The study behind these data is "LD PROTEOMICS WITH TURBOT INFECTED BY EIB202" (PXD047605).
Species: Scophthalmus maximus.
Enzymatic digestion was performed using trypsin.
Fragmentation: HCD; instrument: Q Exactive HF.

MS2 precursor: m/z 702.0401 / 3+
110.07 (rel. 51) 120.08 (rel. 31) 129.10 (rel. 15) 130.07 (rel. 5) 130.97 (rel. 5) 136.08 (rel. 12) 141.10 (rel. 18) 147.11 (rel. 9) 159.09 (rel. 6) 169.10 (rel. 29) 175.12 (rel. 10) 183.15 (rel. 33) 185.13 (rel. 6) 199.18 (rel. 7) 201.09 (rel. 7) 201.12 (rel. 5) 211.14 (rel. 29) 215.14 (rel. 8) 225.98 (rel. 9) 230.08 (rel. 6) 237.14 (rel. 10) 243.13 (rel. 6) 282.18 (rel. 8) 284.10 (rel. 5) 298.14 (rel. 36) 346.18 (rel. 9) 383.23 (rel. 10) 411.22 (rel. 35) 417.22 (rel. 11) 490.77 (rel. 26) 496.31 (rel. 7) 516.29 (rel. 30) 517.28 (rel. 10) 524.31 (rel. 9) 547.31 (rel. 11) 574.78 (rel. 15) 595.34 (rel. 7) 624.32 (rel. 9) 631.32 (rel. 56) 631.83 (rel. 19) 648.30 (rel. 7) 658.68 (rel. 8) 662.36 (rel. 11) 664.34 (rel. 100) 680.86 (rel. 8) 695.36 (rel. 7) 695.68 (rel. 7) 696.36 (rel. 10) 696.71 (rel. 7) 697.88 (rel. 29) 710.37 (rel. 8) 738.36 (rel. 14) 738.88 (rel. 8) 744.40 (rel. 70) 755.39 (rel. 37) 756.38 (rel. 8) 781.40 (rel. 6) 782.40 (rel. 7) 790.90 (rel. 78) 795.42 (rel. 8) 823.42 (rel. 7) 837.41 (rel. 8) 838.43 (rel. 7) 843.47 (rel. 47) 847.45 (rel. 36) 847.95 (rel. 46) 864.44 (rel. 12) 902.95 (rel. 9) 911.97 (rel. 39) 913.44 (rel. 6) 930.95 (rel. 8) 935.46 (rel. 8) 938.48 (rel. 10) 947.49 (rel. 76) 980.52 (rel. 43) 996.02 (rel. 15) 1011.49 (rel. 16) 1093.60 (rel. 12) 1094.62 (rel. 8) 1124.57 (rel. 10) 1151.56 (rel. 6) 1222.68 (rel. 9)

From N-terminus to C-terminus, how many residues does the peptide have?
20 residues long.

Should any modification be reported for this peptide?
Modifications to report: none.

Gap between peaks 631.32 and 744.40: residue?
That is a gap of 113.08, so it matches leucine or isoleucine (L/I) (residue mass 113.08).

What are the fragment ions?
175.12 y1, 346.18 y3, 417.22 y4, 516.29 y5, 631.32 y6, 744.40 y7, 843.47 y8, 980.52 y9, 490.77 y9 2+, 1093.60 y10, 547.31 y10 2+, 1222.68 y11, 662.36 y12 2+, 697.88 y13 2+, 755.39 y14 2+, 790.90 y15 2+, 847.45 y16 2+, 911.97 y17 2+, 947.49 y18 2+, 996.02 y19 2+, 664.34 y19 3+, 211.14 b2, 282.18 b3, 411.22 b4, 524.31 b5, 595.34 b6, 710.37 b7, 781.40 b8, 1011.49 b10, 1124.57 b11, 680.86 b13 2+, 782.40 y15-NH3 2+, 838.43 y16-H2O 2+, 902.95 y17-H2O 2+, 938.48 y18-H2O 2+, 864.44 b9-H2O, 183.15 a2, 383.23 a4, 496.31 a5, 696.36 p-NH3 3+, 141.10 int PA-CO, 169.10 int PA, 185.13 int LA, 201.09 int AE, 215.14 int EL-CO, 237.14 int HV, 243.13 int EL, 298.14 int PAE, 110.07 imm H, 847.95 y16 2+ M+1

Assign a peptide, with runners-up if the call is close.
LPAELADATELHVLDVAGNR
Match confidence: 0.99